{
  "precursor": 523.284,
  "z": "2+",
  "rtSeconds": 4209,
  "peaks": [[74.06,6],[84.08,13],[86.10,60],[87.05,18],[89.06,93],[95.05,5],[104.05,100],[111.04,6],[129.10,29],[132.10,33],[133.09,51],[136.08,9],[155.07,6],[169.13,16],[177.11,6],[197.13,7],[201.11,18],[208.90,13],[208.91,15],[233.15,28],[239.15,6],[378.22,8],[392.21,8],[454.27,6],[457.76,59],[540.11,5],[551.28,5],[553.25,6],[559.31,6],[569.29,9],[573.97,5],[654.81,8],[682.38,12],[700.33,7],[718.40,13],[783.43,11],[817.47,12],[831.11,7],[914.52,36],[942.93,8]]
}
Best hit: PVEKIDTML
Confidence: 95%
Next best: none in contention
Modifications: none
Elemental formula: C46H80N10O15S
Monoisotopic mass: 1044.5525 Da
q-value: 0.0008
Protein: Anaphase-promoting complex subunit 1 (ANAPC1, Q9H1A4)
Observed mass: 1044.553 Da
Residues the ladder does not order: P1-V2, E3-K4, I5-D6
Fragment ions: 74.06 (imm. T) | 84.08 (imm. K-NH3) | 86.10 (imm. L/I) | 104.05 (imm. M) | 132.10 (y1+) | 169.13 (a2+) | 197.13 (b2+) | 392.21 (b7++) | 454.27 (b4+) | 682.38 (b6+) | 783.43 (b7+)

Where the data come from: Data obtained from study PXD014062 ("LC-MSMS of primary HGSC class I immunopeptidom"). Material from Homo sapiens was analysed. Experimental condition: material: ovarian tumor tissue; clinical group: high-grade serous ovarian carcinoma; extract: MHC class I immunoprecipitated peptides (W6/32). Note that the peptides were measured with no protease digestion. Acquisition instrument: Q Exactive HF.